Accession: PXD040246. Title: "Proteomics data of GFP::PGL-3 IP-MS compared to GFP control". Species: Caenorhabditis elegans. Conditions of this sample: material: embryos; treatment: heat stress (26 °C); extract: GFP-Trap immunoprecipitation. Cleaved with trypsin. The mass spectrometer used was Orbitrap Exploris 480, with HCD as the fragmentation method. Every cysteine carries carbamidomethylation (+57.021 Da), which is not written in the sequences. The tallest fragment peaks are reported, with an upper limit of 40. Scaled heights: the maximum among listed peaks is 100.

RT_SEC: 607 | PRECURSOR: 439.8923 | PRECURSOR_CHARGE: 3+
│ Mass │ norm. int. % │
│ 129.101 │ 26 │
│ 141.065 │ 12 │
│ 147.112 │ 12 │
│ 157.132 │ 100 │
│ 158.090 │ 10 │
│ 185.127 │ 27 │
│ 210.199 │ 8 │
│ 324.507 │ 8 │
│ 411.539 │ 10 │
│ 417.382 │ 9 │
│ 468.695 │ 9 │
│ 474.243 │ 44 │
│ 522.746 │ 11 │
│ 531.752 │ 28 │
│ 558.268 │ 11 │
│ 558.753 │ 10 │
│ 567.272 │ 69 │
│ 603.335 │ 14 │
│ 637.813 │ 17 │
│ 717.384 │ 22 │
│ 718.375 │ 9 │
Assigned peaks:
129.10 → y1-H2O
147.11 → y1
157.13 → a2
185.13 → b2
474.24 → y8^2
522.75 → y9-H2O^2
531.75 → y9^2
558.27 → y10-H2O^2
558.75 → y10-NH3^2
567.27 → y10^2
717.38 → y6
Top candidate: ALADTENAKQEK
How sure: high
Mods: none | Chemical formula: C54H92N16O22 | Monoisotopic mass: 1316.6572 Da | Precursor error: -1.6 ppm | Share of listed intensity explained: 77% | Cleavages seen: 5 of 11 | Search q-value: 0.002 | Species: Caenorhabditis elegans | Precursor neutral mass: 1316.655 Da